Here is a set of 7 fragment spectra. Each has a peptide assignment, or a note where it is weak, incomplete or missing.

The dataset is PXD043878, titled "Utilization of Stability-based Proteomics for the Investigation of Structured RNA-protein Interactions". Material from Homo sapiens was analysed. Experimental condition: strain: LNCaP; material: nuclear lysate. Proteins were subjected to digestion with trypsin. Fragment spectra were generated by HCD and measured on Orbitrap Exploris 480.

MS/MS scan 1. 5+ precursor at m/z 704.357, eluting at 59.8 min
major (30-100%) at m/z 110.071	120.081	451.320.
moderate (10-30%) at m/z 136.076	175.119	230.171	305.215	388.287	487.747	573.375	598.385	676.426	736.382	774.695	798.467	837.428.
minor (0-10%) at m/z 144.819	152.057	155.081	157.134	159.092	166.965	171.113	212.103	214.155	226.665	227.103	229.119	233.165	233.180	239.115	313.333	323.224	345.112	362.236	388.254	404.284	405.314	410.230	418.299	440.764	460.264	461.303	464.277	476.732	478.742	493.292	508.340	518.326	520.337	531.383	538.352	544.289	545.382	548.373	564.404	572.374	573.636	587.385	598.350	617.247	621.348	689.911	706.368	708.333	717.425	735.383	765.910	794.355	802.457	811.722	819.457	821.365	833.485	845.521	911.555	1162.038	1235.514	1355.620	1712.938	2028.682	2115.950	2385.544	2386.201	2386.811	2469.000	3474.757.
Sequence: (+304.21)-STAGDTHLGGEDFDNRMVNHFIAEFK(+304.21) isolated at M+1
Certainty: toss-up
Other contenders: (+304.21)-STAGDTHLGGEDFDN(+0.98)RMVNHFIAEFK(+304.21) - long shot; (+304.21)-STAGDTHLGGEDFDNRMVN(+0.98)HFIAEFK(+304.21) - long shot
Deamidation and a 13C precursor both add about 1 Da.
Ions assigned for the leading candidate: [(451.320, "y1"), (598.385, "y2"), (798.467, "y4"), (911.555, "y5"), (598.350, "y7++"), (493.292, "b2"), (621.348, "b4"), (736.382, "b5"), (837.428, "b6"), (487.747, "b7++"), (544.289, "b8++"), (774.695, "b19+++"), (478.742, "b7-H2O++"), (171.113, "int. LG"), (239.115, "int. TH"), (110.071, "Imm-H"), (120.081, "Imm-F"), (305.215, "cleaved tag")]

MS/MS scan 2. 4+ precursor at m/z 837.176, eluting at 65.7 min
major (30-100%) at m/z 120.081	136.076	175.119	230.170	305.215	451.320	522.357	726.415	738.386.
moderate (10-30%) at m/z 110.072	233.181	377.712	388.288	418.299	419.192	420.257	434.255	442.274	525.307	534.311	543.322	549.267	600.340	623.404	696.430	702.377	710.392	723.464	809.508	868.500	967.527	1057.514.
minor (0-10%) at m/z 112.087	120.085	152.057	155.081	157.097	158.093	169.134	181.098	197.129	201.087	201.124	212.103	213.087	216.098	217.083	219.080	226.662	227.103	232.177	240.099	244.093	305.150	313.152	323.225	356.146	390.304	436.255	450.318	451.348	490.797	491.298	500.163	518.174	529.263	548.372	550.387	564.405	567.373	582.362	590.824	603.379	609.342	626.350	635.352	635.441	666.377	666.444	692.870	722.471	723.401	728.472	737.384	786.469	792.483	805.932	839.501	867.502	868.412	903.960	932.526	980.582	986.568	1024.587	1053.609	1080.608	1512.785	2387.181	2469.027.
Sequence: no reliable match

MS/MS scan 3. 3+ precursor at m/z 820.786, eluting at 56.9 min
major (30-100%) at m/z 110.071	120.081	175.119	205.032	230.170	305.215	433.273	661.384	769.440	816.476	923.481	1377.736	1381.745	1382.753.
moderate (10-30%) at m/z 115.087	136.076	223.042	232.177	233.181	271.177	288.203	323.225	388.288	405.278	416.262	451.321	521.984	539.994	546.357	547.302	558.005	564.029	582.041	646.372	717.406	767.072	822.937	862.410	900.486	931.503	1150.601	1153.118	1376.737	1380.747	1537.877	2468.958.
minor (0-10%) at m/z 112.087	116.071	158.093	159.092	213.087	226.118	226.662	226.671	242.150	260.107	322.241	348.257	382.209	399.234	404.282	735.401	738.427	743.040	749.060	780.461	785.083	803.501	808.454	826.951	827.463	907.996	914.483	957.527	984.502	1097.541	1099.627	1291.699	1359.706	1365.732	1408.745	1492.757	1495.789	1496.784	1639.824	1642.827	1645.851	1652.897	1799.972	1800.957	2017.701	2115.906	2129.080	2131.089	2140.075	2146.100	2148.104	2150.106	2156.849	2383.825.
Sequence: (+304.21)-QLDFN(+0.98)SSK(+304.21)DVAVMQLR
Certainty: near certain
Other contenders: -
Modifications: a TMTpro tag on the N-terminus, deamidation on N5 and a TMTpro tag on K8; Calculated monoisotopic mass: 2459.3339 Da; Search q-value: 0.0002
Ions assigned: [(175.119, "y1"), (288.203, "y2"), (416.262, "y3"), (547.302, "y4"), (646.372, "y5"), (717.406, "y6"), (816.476, "y7"), (931.503, "y8"), (1537.877, "y11"), (769.440, "y11++"), (1652.897, "y12"), (826.951, "y12++"), (1799.972, "y13"), (900.486, "y13++"), (433.273, "b1"), (546.357, "b2"), (661.384, "b3"), (808.454, "b4"), (923.481, "b5"), (1097.541, "b7"), (822.937, "b9++"), (907.996, "b11++"), (957.527, "b12++"), (158.093, "y1-NH3"), (271.177, "y2-NH3"), (399.234, "y3-NH3"), (914.483, "y8-NH3"), (405.278, "a1"), (780.461, "a4"), (242.150, "int. QL"), (260.107, "int. MQ"), (112.087, "Imm-R-NH3"), (120.081, "Imm-F"), (305.215, "cleaved tag")]

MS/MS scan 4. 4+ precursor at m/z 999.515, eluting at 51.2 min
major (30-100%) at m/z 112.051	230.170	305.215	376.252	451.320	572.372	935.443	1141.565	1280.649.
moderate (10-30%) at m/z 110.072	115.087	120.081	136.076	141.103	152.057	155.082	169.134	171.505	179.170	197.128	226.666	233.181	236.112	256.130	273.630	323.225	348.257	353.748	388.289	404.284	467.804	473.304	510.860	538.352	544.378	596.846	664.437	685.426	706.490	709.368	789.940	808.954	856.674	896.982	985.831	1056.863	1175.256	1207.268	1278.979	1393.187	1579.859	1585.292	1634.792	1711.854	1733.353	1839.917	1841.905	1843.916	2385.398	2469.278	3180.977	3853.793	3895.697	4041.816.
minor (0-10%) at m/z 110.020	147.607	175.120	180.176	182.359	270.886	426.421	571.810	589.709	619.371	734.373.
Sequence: (+304.21)-APVPGTPDSLSSGSSRDVQGTDASLDEELDRVK(+304.21) isolated at M+1
Certainty: very likely
Other contenders: -
Modifications: a TMTpro tag on the N-terminus and a TMTpro tag on K33; Calculated monoisotopic mass: 3993.0424 Da; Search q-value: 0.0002
Ions assigned: [(451.320, "y1"), (706.490, "y3"), (353.748, "y3++"), (467.804, "y5++"), (596.846, "y7++"), (789.940, "y11++"), (985.831, "y25+++"), (1711.854, "y30++"), (1141.565, "y30+++"), (376.252, "b1"), (473.304, "b2"), (572.372, "b3"), (1393.187, "b26-NH3++"), (348.257, "a1"), (544.378, "a3"), (256.130, "int. PGT"), (305.215, "cleaved tag")]

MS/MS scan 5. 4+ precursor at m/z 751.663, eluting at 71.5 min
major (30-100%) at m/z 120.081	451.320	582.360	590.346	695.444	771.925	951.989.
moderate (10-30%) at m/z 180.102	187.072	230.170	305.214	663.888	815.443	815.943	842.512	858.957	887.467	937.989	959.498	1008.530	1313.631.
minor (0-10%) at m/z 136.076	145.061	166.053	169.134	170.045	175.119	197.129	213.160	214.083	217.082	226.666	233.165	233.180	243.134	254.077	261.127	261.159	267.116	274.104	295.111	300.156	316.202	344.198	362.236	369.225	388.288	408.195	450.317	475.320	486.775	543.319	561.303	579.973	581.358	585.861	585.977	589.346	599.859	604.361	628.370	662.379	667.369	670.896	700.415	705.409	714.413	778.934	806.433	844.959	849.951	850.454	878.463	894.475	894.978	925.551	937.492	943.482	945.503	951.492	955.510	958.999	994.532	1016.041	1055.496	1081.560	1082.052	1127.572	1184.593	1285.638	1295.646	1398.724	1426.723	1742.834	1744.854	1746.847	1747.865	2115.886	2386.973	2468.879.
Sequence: (+304.21)-GLEPERIIGATDSSGELMFLMK(+304.21) isolated at M+1
Certainty: near certain
Other contenders: -
Modifications: a TMTpro tag on the N-terminus and a TMTpro tag on K22; Calculated monoisotopic mass: 3001.6114 Da; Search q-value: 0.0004
Ions assigned: [(451.320, "y1"), (582.360, "y2"), (695.444, "y3"), (842.512, "y4"), (362.236, "b1"), (475.320, "b2"), (604.361, "b3"), (670.896, "b10++"), (778.934, "b12++"), (894.475, "b15++"), (958.999, "b16++"), (943.482, "y15-H2O++"), (662.379, "b10-NH3++"), (274.104, "int. SGE"), (300.156, "int. GEL"), (120.081, "Imm-F"), (305.214, "cleaved tag"), (894.978, "b15++ isotope"), (959.498, "b16++ isotope")]

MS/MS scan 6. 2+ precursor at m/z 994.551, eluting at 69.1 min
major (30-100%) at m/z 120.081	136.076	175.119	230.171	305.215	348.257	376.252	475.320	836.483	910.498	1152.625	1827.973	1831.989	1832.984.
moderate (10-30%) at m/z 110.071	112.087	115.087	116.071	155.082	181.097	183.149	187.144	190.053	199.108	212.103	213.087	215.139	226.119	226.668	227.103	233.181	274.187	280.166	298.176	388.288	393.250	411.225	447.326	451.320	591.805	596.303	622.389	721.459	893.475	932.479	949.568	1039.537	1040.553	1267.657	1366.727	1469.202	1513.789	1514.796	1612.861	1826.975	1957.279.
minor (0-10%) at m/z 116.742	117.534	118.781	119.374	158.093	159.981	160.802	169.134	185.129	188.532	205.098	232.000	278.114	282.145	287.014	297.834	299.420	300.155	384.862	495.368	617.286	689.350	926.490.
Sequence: (+304.21)-AVFVDLEPTVID(-18.01)EVR
Certainty: toss-up
Other contenders: (+304.21)-AVFVDLEPTVIDE(-18.01)VR - long shot; (+304.21)-AVFVDLEPT(-18.01)VIDEVR - long shot
Positional isomers that this scan does not fully resolve.
Ions assigned for the leading candidate: [(175.119, "y1"), (274.187, "y2"), (910.498, "y8"), (1039.537, "y9"), (1152.625, "y10"), (1267.657, "y11"), (1366.727, "y12"), (1513.789, "y13"), (1612.861, "y14"), (376.252, "b1"), (475.320, "b2"), (622.389, "b3"), (721.459, "b4"), (836.483, "b5"), (949.568, "b6"), (158.093, "y1-NH3"), (596.303, "y5-NH3"), (893.475, "y8-NH3"), (348.257, "a1"), (447.326, "a2"), (181.097, "int. PT-H2O"), (199.108, "int. PT"), (227.103, "int. EP"), (280.166, "int. PTV-H2O"), (298.176, "int. PTV"), (411.225, "int. TVID(-18.01)"), (112.087, "Imm-R-NH3"), (120.081, "Imm-F"), (305.215, "cleaved tag"), (1514.796, "y13 isotope")]

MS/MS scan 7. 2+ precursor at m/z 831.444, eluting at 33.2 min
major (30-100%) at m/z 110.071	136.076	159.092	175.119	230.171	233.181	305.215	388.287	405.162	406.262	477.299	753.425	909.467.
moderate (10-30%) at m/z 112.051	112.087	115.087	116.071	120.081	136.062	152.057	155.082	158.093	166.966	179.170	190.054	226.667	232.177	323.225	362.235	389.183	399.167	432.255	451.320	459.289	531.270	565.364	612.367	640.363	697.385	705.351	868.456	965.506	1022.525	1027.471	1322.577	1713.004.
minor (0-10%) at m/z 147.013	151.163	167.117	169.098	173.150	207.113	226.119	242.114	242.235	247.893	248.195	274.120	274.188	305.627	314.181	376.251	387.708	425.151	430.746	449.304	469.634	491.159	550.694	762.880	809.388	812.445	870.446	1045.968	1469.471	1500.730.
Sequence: (+304.21)-TAYGPN(+0.98)GMNK(+304.21)
Certainty: near certain
Other contenders: -
Modifications: a TMTpro tag on the N-terminus, deamidation on N6 and a TMTpro tag on K10; Calculated monoisotopic mass: 1660.8740 Da; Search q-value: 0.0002
Ions assigned: [(451.320, "y1"), (565.364, "y2"), (753.425, "y4"), (868.456, "y5"), (965.506, "y6"), (1022.525, "y7"), (406.262, "b1"), (477.299, "b2"), (640.363, "b3"), (697.385, "b4"), (909.467, "b6"), (459.289, "b2-H2O"), (449.304, "a2"), (612.367, "a3"), (389.183, "int. AYGP"), (136.076, "Imm-Y"), (305.215, "cleaved tag")]